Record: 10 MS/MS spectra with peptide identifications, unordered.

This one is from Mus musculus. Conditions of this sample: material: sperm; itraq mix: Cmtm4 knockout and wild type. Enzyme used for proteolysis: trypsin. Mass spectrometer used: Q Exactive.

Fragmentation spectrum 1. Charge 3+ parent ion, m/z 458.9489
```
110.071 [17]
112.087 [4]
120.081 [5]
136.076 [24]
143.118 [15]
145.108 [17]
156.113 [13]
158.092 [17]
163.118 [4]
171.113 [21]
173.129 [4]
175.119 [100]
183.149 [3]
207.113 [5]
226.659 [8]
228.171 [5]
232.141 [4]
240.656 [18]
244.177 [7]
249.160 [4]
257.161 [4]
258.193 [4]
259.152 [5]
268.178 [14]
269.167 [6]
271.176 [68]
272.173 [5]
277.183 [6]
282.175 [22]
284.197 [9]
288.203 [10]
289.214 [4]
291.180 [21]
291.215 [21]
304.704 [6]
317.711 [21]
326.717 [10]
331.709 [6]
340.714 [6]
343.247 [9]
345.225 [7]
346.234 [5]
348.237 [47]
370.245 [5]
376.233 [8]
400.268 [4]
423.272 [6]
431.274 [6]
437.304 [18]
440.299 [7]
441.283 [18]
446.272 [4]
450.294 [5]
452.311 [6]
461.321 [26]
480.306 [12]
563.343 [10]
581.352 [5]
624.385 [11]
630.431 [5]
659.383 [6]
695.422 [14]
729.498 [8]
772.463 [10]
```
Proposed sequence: [iTRAQ4plex]-VVHTVAYLGK[iTRAQ4plex], probability 0.99
Formula: C59[13C]6H107N15[15N]2O15
Theoretical neutral mass: 1373.8275 Da
Explained intensity: 39%
Protein: Prostaglandin E synthase (Ptges, Q9JM51)
Residues whose order the peaks leave open: none
Peak identities: 348.24 (y2), 461.32 (y3), 136.08 (immonium Y), 282.18 (b4-H2O²⁺), 291.18 (b4²⁺), 291.22 (y1), 240.66 (b3²⁺), 145.11 (whole tag), 110.07 (immonium H), 695.42 (y5), 480.31 (b3), 624.39 (y4), 563.34 (b4-H2O), 343.25 (b2), 376.23 (b6²⁺), 244.18 (b1), 331.71 (b5-H2O²⁺), 452.31 (a3), 340.71 (b5²⁺), 581.35 (b4)

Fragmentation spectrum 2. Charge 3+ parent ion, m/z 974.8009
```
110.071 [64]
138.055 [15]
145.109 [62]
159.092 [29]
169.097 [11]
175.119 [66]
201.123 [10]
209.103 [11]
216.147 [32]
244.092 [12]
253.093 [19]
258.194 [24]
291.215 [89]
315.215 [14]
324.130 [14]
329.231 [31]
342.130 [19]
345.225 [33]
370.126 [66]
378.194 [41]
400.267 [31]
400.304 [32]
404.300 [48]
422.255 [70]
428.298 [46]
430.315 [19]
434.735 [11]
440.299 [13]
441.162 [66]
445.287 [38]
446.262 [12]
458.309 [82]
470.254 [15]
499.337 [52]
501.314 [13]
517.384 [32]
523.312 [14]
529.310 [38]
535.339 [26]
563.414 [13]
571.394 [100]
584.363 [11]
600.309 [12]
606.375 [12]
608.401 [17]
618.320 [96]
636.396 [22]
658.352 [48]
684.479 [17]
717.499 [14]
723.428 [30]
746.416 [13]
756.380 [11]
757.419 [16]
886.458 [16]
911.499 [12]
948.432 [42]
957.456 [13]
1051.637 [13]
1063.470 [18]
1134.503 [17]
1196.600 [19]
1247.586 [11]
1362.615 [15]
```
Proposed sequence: [iTRAQ4plex]-ALAEEVEVQDGPNDDGEMFMRPGK[iTRAQ4plex], probability 0.90
Formula: C118[13C]6H196N32[15N]2O43S2
Theoretical neutral mass: 2921.3779 Da
Explained intensity: 23%
Protein: Cytochrome c1, heme protein, mitochondrial (Cyc1, Q9D0M3)
Residues whose order the peaks leave open: V8-D15, G16-R21, P22-G23
Peak identities: 291.22 (y1), 145.11 (whole tag), 658.35 (b5), 445.29 (y3), 529.31 (b4), 216.15 (b1), 400.27 (b3), 329.23 (b2), 1196.60 (y9), 886.46 (b7), 757.42 (b6), 501.31 (a4), 584.36 (y4-NH3)

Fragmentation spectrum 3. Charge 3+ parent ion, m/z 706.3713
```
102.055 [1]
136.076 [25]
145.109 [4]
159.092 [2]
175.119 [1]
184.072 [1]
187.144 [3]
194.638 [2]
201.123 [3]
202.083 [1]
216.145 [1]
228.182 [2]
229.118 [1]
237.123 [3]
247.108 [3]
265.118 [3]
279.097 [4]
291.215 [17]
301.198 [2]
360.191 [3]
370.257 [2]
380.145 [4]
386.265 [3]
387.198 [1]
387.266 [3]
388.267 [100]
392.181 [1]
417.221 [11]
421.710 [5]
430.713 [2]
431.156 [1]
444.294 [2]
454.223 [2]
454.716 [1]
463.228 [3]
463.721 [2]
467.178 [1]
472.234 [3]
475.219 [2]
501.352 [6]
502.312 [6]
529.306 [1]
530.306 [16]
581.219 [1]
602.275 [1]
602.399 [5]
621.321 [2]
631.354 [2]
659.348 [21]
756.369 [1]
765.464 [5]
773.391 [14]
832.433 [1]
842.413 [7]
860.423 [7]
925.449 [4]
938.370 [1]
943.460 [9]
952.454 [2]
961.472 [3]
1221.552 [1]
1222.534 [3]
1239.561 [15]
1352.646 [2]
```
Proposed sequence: [iTRAQ4plex]-ASNLENSTYDLYTIPK[iTRAQ4plex], probability 0.99
Formula: C89[13C]6H149N21[15N]2O31
Theoretical neutral mass: 2116.0932 Da
Explained intensity: 85%
Protein: Coatomer subunit alpha (Copa, Q8CIE6)
Residues whose order the peaks leave open: S2-N3, Y9-D10
Peak identities: 388.27 (y2), 136.08 (immonium Y), 659.35 (b5), 291.22 (y1), 530.31 (b4), 1239.56 (b10), 773.39 (b6), 417.22 (b3), 943.46 (b8-H2O), 860.42 (b7), 842.41 (b7-H2O), 502.31 (a4), 501.35 (y3), 602.40 (y4), 765.46 (y5), 145.11 (whole tag), 279.10 (internal-YD), 380.15 (internal-TYD), 961.47 (b8), 1222.53 (b10-NH3), 247.11 (internal-TY-H2O), 265.12 (internal-TY), 237.12 (internal-TY-CO), 201.12 (internal-DL-CO), 370.26 (y2-H2O), 631.35 (a5), 1352.65 (b11), 194.64 (y2²⁺), 184.07 (internal-SN-H2O), 229.12 (internal-DL), 102.06 (immonium E), 216.15 (b1), 467.18 (internal-STYD), 392.18 (internal-YDL), 202.08 (internal-SN), 1221.55 (b10-H2O), 832.43 (a7), 756.37 (b6-NH3)

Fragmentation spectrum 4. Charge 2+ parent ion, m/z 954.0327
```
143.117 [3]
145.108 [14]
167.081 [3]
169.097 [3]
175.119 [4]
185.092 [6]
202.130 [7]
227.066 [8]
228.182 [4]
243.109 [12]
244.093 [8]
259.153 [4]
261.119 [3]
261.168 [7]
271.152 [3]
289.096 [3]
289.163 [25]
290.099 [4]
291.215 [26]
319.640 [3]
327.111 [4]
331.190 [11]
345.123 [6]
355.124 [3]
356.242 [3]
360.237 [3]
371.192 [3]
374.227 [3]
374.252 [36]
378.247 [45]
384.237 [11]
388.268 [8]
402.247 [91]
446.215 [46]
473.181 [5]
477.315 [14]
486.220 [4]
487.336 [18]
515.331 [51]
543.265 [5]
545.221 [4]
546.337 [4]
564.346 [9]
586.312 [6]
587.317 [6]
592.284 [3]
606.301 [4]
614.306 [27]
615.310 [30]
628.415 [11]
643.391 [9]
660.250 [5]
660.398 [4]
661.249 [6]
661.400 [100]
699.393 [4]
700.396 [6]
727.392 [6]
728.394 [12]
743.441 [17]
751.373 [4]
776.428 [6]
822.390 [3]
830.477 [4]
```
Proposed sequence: [iTRAQ4plex]-GSLLIDSSTIDPSVSK[iTRAQ4plex], probability 0.99
Formula: C77[13C]6H143N19[15N]2O29
Theoretical neutral mass: 1906.0503 Da
Explained intensity: 65%
Protein: 3-hydroxyisobutyrate dehydrogenase, mitochondrial (Hibadh, Q99L13)
Residues whose order the peaks leave open: S8-I10
Peak identities: 661.40 (y5), 402.25 (b3), 515.33 (b4), 378.25 (y2), 374.25 (a3), 291.22 (y1), 289.16 (b2), 487.34 (a4), 743.44 (b6), 477.32 (y3), 145.11 (whole tag), 384.24 (b3-H2O), 628.42 (b5), 564.35 (y4), 643.39 (y5-H2O), 261.17 (a2), 202.13 (b1), 776.43 (y6), 185.09 (internal-PS), 830.48 (b7), 546.34 (y4-H2O), 290.10 (internal-DSS), 167.08 (internal-PS-H2O), 360.24 (y2-H2O), 271.15 (b2-H2O), 371.19 (internal-PSVS)

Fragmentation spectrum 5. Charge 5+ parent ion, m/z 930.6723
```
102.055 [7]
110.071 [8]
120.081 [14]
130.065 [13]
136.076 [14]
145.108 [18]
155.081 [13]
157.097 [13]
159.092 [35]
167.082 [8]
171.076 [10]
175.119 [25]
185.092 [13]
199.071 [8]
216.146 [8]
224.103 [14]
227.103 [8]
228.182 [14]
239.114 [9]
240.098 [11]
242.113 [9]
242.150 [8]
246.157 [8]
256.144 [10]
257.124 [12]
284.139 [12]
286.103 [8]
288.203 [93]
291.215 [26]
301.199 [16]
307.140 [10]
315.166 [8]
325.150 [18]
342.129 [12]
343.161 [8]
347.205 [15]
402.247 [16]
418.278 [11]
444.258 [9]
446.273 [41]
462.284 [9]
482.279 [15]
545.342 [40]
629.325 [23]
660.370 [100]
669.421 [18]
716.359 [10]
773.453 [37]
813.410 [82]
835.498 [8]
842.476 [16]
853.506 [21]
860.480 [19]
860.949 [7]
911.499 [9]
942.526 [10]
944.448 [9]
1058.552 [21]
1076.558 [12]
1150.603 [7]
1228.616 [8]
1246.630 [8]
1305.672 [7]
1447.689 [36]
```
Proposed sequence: [iTRAQ4plex]-TTVVDLSSESTLQQWSTPGSTPSPWLK[iTRAQ4plex]PSFTAMPSPEDLR, probability 0.90
Formula: C201[13C]6H322N50[15N]2O67S
Theoretical neutral mass: 4648.3251 Da
Explained intensity: 76%
Protein: Protein MENT (Ment, Q569E4)
Residues whose order the peaks leave open: S8-E9, S10-T21, P22-S23, P24-K27, P28-A32, P36-D38
Peak identities: 660.37 (b5), 288.20 (y2), 813.41 (y7), 446.27 (b3), 545.34 (b4), 773.45 (b6), 1447.69 (y13), 159.09 (immonium W), 175.12 (y1), 629.33 (y5), 853.51 (internal-PSPWLK[iTRAQ4plex]), 1058.55 (y17²⁺), 860.48 (b7), 145.11 (whole tag), 669.42 (internal-PWLK[iTRAQ4plex]), 842.48 (b7-H2O), 347.21 (b2), 120.08 (immonium F), 224.10 (internal-PGS-H2O), 155.08 (internal-PG), 185.09 (internal-PS), 157.10 (internal-PS-CO), 257.12 (internal-QQ), 284.14 (internal-PW), 1076.56 (b9), 342.13 (internal-PED), 418.28 (a3), 256.14 (internal-PW-CO), 716.36 (y6), 242.11 (internal-PGS), 944.45 (y8), 343.16 (internal-STPG), 315.17 (y5²⁺), 1246.63 (b11-H2O), 227.10 (internal-PE), 242.15 (internal-LQ), 167.08 (internal-PS-H2O), 246.16 (b1), 1150.60 (y19²⁺), 102.06 (immonium E)

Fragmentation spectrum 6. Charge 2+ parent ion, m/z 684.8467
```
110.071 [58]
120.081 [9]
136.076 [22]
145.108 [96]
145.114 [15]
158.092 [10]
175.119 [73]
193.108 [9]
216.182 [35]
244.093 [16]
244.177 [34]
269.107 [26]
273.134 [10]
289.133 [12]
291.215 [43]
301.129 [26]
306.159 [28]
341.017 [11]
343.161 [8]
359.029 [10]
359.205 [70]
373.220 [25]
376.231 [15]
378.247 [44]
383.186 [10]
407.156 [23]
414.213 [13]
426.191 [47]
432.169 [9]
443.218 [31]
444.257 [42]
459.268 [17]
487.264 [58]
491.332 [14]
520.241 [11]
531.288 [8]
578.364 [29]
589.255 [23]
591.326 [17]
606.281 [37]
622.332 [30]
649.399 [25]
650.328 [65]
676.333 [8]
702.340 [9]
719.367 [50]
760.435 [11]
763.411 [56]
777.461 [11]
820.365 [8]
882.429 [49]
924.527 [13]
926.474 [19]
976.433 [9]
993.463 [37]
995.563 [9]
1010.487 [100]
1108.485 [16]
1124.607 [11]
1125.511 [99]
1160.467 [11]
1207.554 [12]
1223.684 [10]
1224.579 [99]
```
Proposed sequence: [iTRAQ4plex]-VDQYLYHMR, probability 0.99
Formula: C59[13C]3H93N16[15N]O16S
Theoretical neutral mass: 1367.6778 Da
Explained intensity: 71%
Protein: Hexokinase-2 (Hk2, O08528)
Residues whose order the peaks leave open: none
Peak identities: 1010.49 (y7), 1125.51 (y8), 145.11 (whole tag), 175.12 (y1), 359.21 (b2), 650.33 (b4), 110.07 (immonium H), 487.26 (b3), 763.41 (b5), 719.37 (y5), 882.43 (y6), 426.19 (y3-NH3), 993.46 (y7-NH3), 606.28 (y4), 216.18 (a1), 244.18 (b1), 443.22 (y3), 622.33 (a4), 306.16 (y2), 269.11 (internal-HM), 301.13 (internal-YH), 407.16 (internal-DQY), 589.26 (y4-NH3), 136.08 (immonium Y), 926.47 (b6), 459.27 (a3), 244.09 (internal-DQ), 1108.49 (y8-NH3), 414.21 (internal-LYH), 289.13 (y2-NH3), 520.24 (internal-DQYL), 273.13 (internal-YH-CO), 158.09 (y1-NH3), 702.34 (y5-NH3), 432.17 (internal-YHM), 676.33 (precursor-NH3²⁺)

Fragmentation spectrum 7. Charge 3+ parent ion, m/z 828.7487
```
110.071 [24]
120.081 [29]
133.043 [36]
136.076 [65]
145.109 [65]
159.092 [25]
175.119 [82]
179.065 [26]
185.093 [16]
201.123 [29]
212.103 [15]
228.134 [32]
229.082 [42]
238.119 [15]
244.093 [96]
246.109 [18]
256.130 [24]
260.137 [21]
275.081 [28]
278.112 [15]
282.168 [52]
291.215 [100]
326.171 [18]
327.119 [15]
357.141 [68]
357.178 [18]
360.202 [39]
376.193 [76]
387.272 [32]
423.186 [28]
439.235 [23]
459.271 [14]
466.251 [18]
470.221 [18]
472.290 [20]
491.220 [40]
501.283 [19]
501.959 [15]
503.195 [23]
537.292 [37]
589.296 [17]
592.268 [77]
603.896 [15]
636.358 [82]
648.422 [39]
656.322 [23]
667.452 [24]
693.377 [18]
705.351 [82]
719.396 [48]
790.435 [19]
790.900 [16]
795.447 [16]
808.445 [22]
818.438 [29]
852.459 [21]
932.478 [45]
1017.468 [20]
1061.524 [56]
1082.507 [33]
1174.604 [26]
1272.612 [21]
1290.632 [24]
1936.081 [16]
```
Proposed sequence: [iTRAQ4plex]-HPSAVTAC[Carbamidomethyl]NLDLENLITDSNR, probability 0.99
Formula: C100[13C]3H170N31[15N]O37S
Theoretical neutral mass: 2483.2196 Da
Explained intensity: 60%
Protein: Coatomer subunit gamma-2 (Copg2, Q9QXK3)
Residues whose order the peaks leave open: P2-S3, T6-A7, C8-N9, L10-D11, S19-N20
Peak identities: 244.09 (internal-EN), 175.12 (y1), 636.36 (b5), 705.35 (y6), 592.27 (y5), 376.19 (y3), 145.11 (whole tag), 1061.52 (y9), 282.17 (b1), 719.40 (b6-H2O), 932.48 (y8), 491.22 (y4), 360.20 (b6-H2O²⁺), 537.29 (b4), 133.04 (immonium C(cam)), 1082.51 (b9), 228.13 (internal-NL), 201.12 (internal-VT), 818.44 (y7), 275.08 (internal-C[Carbamidomethyl]N), 1174.60 (y10), 110.07 (immonium H), 256.13 (internal-PSA), 503.20 (internal-C[Carbamidomethyl]NLD), 808.45 (b7), 1272.61 (y11-NH3), 790.44 (b7-H2O), 466.25 (b3), 357.18 (internal-LEN), 589.30 (b10-H2O²⁺), 185.09 (internal-PS), 238.12 (internal-PSA-H2O)

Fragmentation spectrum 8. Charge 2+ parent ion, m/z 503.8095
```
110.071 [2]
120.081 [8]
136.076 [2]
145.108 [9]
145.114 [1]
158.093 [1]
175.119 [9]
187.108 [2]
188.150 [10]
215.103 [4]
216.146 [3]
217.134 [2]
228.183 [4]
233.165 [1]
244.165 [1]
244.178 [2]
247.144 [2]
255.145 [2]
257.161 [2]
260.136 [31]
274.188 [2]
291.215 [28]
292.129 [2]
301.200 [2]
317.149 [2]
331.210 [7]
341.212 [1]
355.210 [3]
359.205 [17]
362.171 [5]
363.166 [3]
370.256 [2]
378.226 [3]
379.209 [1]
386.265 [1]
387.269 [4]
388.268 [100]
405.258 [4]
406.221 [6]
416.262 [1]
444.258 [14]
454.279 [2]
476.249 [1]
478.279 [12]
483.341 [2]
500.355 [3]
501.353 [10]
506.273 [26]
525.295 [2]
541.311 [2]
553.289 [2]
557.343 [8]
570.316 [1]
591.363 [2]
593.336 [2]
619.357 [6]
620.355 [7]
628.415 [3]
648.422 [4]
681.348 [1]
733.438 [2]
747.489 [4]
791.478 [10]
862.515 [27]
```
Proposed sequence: [iTRAQ4plex]-AYQILVR, probability 0.90
Formula: C44[13C]3H79N12[15N]O11
Theoretical neutral mass: 1005.6093 Da
Explained intensity: 15%
Protein: Hexokinase-2 (Hk2, O08528)
Residues whose order the peaks leave open: none
Peak identities: 791.48 (y6), 188.15 (a1), 175.12 (y1), 145.11 (whole tag), 620.36 (b4), 387.27 (y3), 628.42 (y5), 500.36 (y4), 216.15 (b1), 733.44 (b5), 136.08 (immonium Y), 257.16 (y2-NH3), 274.19 (y2), 379.21 (b2), 158.09 (y1-NH3)

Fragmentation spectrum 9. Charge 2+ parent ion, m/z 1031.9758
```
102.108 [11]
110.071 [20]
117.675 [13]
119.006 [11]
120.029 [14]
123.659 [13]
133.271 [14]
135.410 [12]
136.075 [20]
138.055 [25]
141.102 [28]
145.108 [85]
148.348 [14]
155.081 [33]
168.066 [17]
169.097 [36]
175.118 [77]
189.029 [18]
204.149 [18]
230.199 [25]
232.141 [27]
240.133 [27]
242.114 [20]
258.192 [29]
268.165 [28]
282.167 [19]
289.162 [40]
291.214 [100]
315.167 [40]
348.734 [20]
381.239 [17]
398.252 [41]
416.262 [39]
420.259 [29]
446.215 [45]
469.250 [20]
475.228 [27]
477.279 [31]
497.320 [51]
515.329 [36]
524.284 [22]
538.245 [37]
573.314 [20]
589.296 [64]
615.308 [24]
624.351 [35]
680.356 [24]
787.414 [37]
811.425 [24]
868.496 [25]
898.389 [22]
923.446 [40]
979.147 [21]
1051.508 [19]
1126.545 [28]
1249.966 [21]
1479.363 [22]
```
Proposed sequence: [iTRAQ4plex]-SSSC[Carbamidomethyl]FGQNYTYFGEK[iTRAQ4plex], probability 0.99
Formula: C86[13C]6H131N21[15N]2O29S
Theoretical neutral mass: 2061.9346 Da
Explained intensity: 25%
Protein: Proline-rich protein 30 (Prr30, Q9D9B7)
Residues whose order the peaks leave open: S2-Q7, Y9-T10
Peak identities: 291.21 (y1), 145.11 (whole tag), 787.41 (y5), 624.35 (y4), 477.28 (y3), 420.26 (y2), 232.14 (b1), 898.39 (b7), 136.08 (immonium Y), 1051.51 (y7), 204.15 (a1)

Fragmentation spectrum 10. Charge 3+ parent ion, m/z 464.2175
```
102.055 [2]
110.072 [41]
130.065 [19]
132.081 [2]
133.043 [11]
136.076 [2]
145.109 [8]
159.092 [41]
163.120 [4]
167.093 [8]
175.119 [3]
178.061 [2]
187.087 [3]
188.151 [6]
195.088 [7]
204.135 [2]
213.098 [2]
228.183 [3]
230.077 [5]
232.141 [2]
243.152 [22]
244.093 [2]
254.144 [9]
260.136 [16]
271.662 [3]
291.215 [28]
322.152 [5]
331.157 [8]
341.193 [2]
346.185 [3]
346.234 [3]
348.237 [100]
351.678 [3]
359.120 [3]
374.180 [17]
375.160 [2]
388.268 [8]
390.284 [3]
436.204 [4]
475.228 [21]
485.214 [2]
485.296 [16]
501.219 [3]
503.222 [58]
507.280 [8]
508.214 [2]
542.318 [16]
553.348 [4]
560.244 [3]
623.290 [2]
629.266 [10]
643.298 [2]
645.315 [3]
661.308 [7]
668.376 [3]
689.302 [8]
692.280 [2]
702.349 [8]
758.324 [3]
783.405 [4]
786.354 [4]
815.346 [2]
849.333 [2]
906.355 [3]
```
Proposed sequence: [iTRAQ4plex]-DNEWC[Carbamidomethyl]GHGK[iTRAQ4plex], probability 0.99
Formula: C53[13C]6H87N17[15N]2O18S
Theoretical neutral mass: 1389.6339 Da
Explained intensity: 76%
Protein: Lysozyme-like protein 4 (Lyzl4, Q9D925)
Residues whose order the peaks leave open: none
Peak identities: 348.24 (y2), 503.22 (b3), 110.07 (immonium H), 159.09 (immonium W), 291.22 (y1), 243.15 (y3²⁺), 475.23 (a3), 374.18 (b2), 542.32 (y4), 260.14 (b1), 485.30 (y3), 133.04 (immonium C(cam)), 167.09 (internal-GH-CO), 702.35 (y5), 145.11 (whole tag), 689.30 (b4), 195.09 (internal-GH), 661.31 (a4), 436.20 (y6-NH3²⁺), 351.68 (y5²⁺), 271.66 (y4²⁺), 906.36 (b6), 346.19 (a2), 849.33 (b5), 102.06 (immonium E), 232.14 (a1), 244.09 (internal-NE), 485.21 (b3-H2O)